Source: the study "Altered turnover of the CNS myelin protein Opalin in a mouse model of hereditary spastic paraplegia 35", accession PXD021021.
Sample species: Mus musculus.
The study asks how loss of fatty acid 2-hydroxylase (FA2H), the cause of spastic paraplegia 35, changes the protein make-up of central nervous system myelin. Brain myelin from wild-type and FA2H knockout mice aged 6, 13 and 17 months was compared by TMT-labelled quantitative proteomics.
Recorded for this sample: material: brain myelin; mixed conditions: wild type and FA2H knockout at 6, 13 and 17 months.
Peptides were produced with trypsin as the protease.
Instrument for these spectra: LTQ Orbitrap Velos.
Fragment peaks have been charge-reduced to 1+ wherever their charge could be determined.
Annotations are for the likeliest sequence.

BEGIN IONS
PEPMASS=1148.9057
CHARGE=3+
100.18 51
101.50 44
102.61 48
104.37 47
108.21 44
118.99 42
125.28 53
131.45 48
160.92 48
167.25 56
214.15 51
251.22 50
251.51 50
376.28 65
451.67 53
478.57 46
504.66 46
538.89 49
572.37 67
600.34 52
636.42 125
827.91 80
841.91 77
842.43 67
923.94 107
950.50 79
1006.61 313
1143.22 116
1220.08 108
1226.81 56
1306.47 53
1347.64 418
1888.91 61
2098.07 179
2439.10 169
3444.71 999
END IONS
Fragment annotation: {"y1 +K(+229.16)": 376.28, "y3 +FI": 636.42, "y6 +PC(+71.04)V": 1006.61, "y14 2+": 950.50, "y16 +PT": 2098.07, "b3 +(+229.16)-TQL": 572.37, "b11": 1347.64, "b14 2+ +PTH": 841.91, "b21": 2439.10, "b21 2+": 1220.08, "prec-NH3 3+": 1143.22, "prec": 3444.71}
ID: (+229.16)-TQLGDC(+71.04)SGIGDPTHYGYSTGQPC(+71.04)VFIK(+229.16) (prob. 0.90)
Elemental formula: C146[13C]8H236N36[15N]2O47S2 | Mass error: +1.7 ppm | Intensity explained: 68% | Bond coverage: 7 of 26 | Protein's organism: Mus musculus | Neutral mass: 3443.695 Da